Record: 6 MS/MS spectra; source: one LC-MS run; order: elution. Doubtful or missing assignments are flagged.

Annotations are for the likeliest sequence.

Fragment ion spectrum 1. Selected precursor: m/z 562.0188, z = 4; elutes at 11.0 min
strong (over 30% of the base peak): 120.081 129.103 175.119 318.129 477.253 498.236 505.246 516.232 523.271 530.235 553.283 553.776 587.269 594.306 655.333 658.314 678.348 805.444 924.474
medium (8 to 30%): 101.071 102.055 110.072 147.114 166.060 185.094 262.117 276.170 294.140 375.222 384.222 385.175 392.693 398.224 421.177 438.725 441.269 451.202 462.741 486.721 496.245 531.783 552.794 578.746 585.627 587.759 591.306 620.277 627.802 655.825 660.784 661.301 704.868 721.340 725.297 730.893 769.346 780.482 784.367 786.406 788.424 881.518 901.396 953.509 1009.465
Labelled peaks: 587.269 [y5] | 120.081 [immonium F] | 658.314 [y6] | 498.236 [y10-CH4SO^2] | 318.129 [ETS internal] | 175.119 [y1] | 516.232 [y4] | 477.253 [b4-NH3] | 530.235 [y10^2] | 523.271 [y5-CH4SO] | 924.474 [b8] | 102.055 [immonium E] | 462.741 [b8^2] | 660.784 [y12^2] | 385.175 [y7-NH3^2] | 627.802 [b11-H2O^2] | 451.202 [y8^2] | 901.396 [y8] | 486.721 [y9^2] | 769.346 [y7-NH3] | 110.072 [immonium H] | 578.746 [y11-NH3^2] | 721.340 [b13-NH3^2] | 398.224 [b7^2] | 101.071 [immonium Q] | 294.140 [y5^2]
Rank 1: VKHETSLEFNSADQAAGM[Oxidation]HR selected as M+1
P(correct): 50%
Close rivals: VKHETSLEFN[Deamidated]SADQAAGM[Oxidation]HR, 25%; VKHETSLEFNSADQAAGMH[Oxidation]R selected as M+1, 15%
Species: Acididesulfobacillus acetoxydans

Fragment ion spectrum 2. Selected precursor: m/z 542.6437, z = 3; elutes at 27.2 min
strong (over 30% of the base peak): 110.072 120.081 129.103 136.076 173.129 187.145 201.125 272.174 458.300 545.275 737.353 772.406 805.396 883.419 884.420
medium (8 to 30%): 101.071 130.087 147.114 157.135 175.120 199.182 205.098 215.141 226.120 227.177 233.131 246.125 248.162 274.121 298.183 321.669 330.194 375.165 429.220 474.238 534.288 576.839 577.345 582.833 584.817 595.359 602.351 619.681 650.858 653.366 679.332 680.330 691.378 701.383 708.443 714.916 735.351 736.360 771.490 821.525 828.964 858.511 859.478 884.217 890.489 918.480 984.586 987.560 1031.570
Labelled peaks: 545.275 [b5] | 458.300 [y4] | 129.103 [y1-H2O] | 136.076 [immonium Y] | 110.072 [immonium H] | 805.396 [b7] | 147.114 [y1] | 577.345 [y5-H2O] | 595.359 [y5] | 708.443 [y6] | 984.586 [y8] | 821.525 [y7] | 130.087 [y1-NH3] | 101.071 [a1] | 248.162 [y2] | 918.480 [b8] | 274.121 [b2-H2O] | 298.183 [y5^2] | 474.238 [b4] | 576.839 [y10^2] | 1031.570 [b9] | 584.817 [b10^2] | 375.165 [b3]
Rank 1: QYT[Dehydrated]VAPYLIHPLTK
P(correct): 80%

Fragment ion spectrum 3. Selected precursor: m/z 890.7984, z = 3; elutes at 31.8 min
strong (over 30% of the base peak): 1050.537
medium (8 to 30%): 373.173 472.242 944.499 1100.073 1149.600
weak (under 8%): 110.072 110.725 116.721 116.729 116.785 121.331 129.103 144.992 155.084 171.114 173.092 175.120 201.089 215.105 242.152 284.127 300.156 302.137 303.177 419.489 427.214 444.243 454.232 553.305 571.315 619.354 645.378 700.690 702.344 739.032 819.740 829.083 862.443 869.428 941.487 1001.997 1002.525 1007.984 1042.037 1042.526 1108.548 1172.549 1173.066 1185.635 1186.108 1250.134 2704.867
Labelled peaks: 1050.537 [y17^2] | 1100.073 [y18^2] | 373.173 [b4] | 472.242 [b5] | 944.499 [y15^2] | 1149.600 [y19^2] | 302.137 [b3] | 454.232 [b5-H2O] | 284.127 [b3-H2O] | 862.443 [y14-NH3^2] | 1001.997 [y16^2] | 571.315 [b6] | 201.089 [EA internal] | 553.305 [b6-H2O] | 175.120 [y1] | 645.378 [y11-H2O^2] | 303.177 [y2] | 155.084 [b2-H2O] | 300.156 [EAV internal] | 1042.037 [y17-NH3^2] | 171.114 [AV internal] | 173.092 [b2]
Rank 1: ATEAVVPDFW[Dioxidation]QSAPLERPVIEQR
P(correct): 30%

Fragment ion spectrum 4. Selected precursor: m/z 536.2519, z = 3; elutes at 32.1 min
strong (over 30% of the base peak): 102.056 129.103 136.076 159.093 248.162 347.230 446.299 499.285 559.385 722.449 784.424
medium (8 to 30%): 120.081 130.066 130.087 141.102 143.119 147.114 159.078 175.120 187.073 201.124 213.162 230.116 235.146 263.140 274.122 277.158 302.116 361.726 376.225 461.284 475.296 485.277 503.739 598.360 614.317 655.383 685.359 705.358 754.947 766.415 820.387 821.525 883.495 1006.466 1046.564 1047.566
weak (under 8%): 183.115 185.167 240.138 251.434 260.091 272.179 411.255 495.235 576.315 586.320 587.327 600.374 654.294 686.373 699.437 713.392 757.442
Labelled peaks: 159.093 [immonium W] | 102.056 [immonium E] | 820.387 [y7] | 461.284 [y4] | 175.120 [y1] | 705.358 [y6] | 1006.466 [y8] | 503.739 [y8^2] | 654.294 [y10^2] | 576.315 [y5] | 272.179 [a2]
Rank 1: IWDWWDEN[Deamidated]GKTR
P(correct): 90%
Chemical formula: C74H99N19O22
Species: Acididesulfobacillus acetoxydans

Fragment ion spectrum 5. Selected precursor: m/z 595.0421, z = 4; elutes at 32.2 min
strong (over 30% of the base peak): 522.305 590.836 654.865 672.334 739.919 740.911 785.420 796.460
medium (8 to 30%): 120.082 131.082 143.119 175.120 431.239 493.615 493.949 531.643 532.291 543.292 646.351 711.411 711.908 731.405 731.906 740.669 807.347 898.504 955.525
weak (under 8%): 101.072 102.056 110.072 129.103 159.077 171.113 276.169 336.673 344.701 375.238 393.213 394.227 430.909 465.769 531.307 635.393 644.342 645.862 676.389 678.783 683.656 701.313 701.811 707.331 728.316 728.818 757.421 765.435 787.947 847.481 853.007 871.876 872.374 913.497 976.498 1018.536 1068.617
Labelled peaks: 522.305 [y4] | 131.082 [a2] | 807.347 [b15^2] | 175.120 [y1] | 120.082 [immonium F] | 102.056 [immonium E] | 707.331 [y18^3] | 701.811 [b13^2 M+1] | 701.313 [b13^2] | 872.374 [b16^2 M+1] | 159.077 [b2] | 110.072 [immonium H] | 976.498 [y8] | 871.876 [b16^2] | 375.238 [y3] | 683.656 [y17^3] | 276.169 [y2] | 635.393 [y5]
Rank 1: SAVANAEHNLELNPDELFVTR with a potassium ion in place of a proton (+37.956 Da) (unlocalised)
P(correct): 75%

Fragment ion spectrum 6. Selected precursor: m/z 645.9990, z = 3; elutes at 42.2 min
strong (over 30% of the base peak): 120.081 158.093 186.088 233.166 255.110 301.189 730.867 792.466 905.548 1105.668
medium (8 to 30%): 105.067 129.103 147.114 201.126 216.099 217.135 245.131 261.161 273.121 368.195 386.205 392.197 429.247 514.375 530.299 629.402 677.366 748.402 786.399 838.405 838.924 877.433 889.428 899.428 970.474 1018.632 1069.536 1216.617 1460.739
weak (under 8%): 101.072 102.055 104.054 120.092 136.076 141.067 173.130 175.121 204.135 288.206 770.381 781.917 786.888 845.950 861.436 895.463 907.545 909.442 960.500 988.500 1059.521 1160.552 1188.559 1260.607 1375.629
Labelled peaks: no ion series assigned
Rank 1: not identified

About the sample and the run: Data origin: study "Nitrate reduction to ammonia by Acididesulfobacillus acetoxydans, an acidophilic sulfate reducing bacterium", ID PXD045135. The sample was prepared from Acididesulfobacillus acetoxydans. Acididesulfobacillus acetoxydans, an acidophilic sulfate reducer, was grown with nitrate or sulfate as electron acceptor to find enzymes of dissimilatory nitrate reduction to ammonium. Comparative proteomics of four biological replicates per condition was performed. Sample details: strain: DSM 29876; material: cells; medium: anoxic basal medium with glycerol and yeast extract; time: mid-exponential phase; treatment: nitrate as electron acceptor (20 mM nitrate). Enzymatic digestion was performed using trypsin. The instrument in this experiment was Orbitrap Exploris 480; ions were fragmented by HCD.